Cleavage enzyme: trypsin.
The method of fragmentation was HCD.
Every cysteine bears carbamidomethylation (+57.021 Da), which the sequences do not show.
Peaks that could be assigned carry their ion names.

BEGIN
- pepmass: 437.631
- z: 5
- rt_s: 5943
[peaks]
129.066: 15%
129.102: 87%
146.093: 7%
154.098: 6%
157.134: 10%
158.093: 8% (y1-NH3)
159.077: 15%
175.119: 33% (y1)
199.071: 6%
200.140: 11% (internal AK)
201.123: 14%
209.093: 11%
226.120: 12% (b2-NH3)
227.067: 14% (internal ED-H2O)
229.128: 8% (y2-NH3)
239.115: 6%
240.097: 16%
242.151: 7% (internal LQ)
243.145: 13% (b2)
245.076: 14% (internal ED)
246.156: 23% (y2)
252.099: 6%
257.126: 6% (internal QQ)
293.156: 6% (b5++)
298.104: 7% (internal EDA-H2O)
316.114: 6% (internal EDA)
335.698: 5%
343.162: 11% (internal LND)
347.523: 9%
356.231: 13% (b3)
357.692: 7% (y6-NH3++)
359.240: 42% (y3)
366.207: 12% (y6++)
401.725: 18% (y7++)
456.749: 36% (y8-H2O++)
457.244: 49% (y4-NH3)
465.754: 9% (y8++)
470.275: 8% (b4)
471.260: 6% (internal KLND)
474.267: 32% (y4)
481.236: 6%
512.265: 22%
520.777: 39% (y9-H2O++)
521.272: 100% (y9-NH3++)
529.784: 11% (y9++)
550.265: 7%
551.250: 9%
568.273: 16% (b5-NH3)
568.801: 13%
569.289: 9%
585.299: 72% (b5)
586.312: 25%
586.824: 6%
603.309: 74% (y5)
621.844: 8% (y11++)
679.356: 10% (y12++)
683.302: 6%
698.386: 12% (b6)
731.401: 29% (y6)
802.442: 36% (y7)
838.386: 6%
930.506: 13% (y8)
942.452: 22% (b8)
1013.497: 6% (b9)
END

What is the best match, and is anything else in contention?
NKLNDLEDALQQAKEDLAR
Posterior probability: 0.99